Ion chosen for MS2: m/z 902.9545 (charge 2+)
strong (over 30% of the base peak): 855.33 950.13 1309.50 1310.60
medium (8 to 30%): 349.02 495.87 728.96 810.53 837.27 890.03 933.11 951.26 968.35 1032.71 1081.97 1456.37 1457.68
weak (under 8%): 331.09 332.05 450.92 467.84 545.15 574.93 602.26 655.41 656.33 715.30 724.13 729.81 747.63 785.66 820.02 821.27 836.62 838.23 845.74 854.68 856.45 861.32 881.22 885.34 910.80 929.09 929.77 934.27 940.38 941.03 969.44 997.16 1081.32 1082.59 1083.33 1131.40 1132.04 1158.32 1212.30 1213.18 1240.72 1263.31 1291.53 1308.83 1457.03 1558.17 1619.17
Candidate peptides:
1. NAYFPMLIPESFFTK, confident
Calculated monoisotopic mass: 1803.8906 Da; Precursor error: +2.1 ppm; Share of listed intensity explained: 71%; Cleavages seen: 6 of 14; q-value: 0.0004; Protein match: Proline--tRNA ligase (proS, A0A2T5I971); Position in protein: 60-74; Species: Trichococcus patagoniensis; Precursor neutral mass: 1803.894 Da; Residues whose order the peaks leave open: N1-A2, P5-M6, P9-K15
Peak labels: 331.09 b3-H2O+ | 349.02 b3+ | 495.87 b4+ | 574.93 b5-H2O+ | 655.41 y11++ | 724.13 b6+ | 728.96 y12++ | 810.53 y13++ | 837.27 b7+ | 855.33 y7+ | 856.45 y7+ isotope | 950.13 b8+ | 951.26 b8+ isotope | 968.35 y8+ | 969.44 y8+ isotope | 1081.32 y9+ | 1309.50 y11+ | 1310.60 y11+ isotope | 1456.37 y12+

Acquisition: The sample originates from Trichococcus patagoniensis. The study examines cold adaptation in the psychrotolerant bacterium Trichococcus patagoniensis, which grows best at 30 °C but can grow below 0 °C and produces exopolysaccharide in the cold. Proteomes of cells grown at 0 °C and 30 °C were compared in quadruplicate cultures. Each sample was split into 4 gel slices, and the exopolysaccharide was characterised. Conditions of this sample: strain: DSM 18806T; material: cells; treatment: growth at 30 °C; extract: French press lysate, in-gel tryptic digest; fraction: gel slice b. Cleavage enzyme: trypsin. Measured on LTQ Orbitrap (CID). Expect fragment mass errors of up to 0.5 m/z.